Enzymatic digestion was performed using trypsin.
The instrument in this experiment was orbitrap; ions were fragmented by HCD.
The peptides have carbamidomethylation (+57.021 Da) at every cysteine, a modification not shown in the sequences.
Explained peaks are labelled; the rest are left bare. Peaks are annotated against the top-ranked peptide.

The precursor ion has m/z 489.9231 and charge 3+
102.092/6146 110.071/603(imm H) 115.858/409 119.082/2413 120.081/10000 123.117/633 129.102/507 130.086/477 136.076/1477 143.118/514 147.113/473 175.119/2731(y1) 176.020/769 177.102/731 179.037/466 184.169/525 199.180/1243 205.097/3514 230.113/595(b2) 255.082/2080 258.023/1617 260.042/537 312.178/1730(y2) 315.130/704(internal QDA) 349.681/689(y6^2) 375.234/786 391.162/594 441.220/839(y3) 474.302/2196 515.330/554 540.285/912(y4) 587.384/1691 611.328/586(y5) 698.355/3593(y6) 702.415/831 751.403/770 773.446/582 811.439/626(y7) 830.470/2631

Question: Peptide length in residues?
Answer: The peptide has 13 residues.

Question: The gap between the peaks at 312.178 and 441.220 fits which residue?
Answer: Gap of 129.042 observed, consistent with residue mass 129.043 for glutamate (E).

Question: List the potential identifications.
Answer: TQQDALLSAVEHR (0.99)

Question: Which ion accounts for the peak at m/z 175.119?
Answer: m/z 175.119: y1, the last residue (R), charge 1+.

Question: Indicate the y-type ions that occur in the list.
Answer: y1, y2, y3, y4, y5, y6 and y7.